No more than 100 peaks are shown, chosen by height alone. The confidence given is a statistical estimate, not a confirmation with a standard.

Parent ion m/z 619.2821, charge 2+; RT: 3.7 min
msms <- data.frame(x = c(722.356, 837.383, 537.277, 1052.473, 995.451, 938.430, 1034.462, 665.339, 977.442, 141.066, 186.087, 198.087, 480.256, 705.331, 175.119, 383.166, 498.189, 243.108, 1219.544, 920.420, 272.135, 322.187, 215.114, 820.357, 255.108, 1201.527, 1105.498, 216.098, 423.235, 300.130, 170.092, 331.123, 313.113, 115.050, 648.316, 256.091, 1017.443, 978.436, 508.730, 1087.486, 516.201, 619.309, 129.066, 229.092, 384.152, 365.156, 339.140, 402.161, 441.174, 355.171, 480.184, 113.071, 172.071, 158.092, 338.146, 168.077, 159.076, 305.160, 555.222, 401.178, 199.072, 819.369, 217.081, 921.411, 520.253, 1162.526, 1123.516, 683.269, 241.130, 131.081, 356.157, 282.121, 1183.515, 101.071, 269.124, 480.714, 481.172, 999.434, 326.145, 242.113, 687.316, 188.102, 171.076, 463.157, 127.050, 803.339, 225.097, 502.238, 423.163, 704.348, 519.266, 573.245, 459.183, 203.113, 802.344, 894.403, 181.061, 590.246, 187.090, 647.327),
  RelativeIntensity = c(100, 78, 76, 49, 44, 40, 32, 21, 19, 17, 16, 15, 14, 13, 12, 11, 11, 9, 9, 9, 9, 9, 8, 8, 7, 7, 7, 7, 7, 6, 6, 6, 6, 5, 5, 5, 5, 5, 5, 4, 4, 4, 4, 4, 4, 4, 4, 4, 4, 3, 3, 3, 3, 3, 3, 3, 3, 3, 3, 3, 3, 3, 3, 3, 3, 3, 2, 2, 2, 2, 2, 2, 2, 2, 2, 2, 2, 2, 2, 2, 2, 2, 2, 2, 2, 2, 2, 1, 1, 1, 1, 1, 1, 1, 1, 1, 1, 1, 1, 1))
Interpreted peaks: imm Q (101.071) | b2 (115.050) | int GA (129.066) | int GT-28 (131.081) | int GT-18 (141.066) | a3 (158.092) | int GT (159.076) | b3-18 (168.077) | y1 (175.119) | b3 (186.087) | b3 isotope (187.090) | int GGT-18 (198.087) | int TD-18 (199.072) | a4 (215.114) | int GGT (216.098) | int TD (217.081) | b4-18 (225.097) | b4 (243.108) | a5 (272.135) | b5-18 (282.121) | b5 (300.130) | y2-17 (305.160) | y2 (322.187) | int GGTD (331.123) | b6-18 (383.166) | b6 (401.178) | int TDGQ (402.161) | y3 (423.235) | y4 (480.256) | b7-18 (498.189) | b7 (516.201) | y5-18 (519.266) | y5-17 (520.253) | y5 (537.277) | y6-18 (647.327) | y6 (665.339) | b9-18 (683.269) | y7-18 (704.348) | y7-17 (705.331) | y7 (722.356) | y8-18 (819.369) | y8-17 (820.357) | y8 (837.383) | y9-18 (920.420) | y9-17 (921.411) | y9 (938.430) | y10-18 (977.442) | y10 (995.451) | y11-18 (1034.462) | y11 (1052.473) | y12-18 (1105.498) | y12 (1123.516) | y13-18 (1162.526)
ID: GGAGGTDGQGGTFR, probability 99%
Modifications: none | Formula: C49H76N18O20 | Intensity explained: 83% | Cleavages seen: 12 of 13 | Measured neutral mass: 1236.550 Da | Order not shown by the fragments: none

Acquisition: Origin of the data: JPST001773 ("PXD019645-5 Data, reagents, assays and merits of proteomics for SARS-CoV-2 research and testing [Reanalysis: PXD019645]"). The protease used was trypsin. Analysis was carried out on Orbitrap Fusion Lumos.